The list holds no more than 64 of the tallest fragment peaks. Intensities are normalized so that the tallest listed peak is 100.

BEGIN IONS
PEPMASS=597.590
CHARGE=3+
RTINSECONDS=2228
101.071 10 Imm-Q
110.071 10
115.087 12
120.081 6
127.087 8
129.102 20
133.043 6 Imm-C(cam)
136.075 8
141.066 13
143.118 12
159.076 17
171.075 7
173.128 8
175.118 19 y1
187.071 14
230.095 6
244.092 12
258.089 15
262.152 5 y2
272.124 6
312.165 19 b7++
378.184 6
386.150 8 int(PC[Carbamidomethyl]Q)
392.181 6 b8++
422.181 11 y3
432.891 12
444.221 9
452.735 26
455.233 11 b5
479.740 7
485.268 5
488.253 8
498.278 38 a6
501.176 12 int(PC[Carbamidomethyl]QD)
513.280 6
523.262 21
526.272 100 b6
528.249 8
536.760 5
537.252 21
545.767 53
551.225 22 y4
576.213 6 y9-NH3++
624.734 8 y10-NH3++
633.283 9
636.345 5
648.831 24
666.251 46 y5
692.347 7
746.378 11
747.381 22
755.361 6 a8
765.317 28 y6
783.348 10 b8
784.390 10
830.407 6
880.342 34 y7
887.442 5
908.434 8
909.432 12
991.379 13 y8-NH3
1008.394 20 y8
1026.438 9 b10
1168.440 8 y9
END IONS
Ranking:
* SRGPGAPC[Carbamidomethyl]QDVDEC[Carbamidomethyl]SR	99%
Mods: carbamidomethylation on C8 and carbamidomethylation on C14
Formula: C68H111N25O28S2
Calculated mass: 1789.7472 Da
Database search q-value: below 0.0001
Taxon: Mus musculus
Residues the ladder does not order: S1-G5

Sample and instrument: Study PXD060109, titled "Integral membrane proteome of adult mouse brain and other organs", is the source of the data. Organism of origin: Mus musculus. Membrane preparations extracted with 100 mM Na2CO3 pH 11, pellets solubilized in ComplexioLyte91, short SDS-PAGE, in-gel tryptic digestion; nanoLC C18 reversed-phase, LTQ Orbitrap XL (also Q Exactive HF-X), label-free quantification. Sample conditions: genotype: wild type; material: bladder; extract: integral membrane fraction (carbonate-extracted); time: adult. Proteolytic enzyme: trypsin.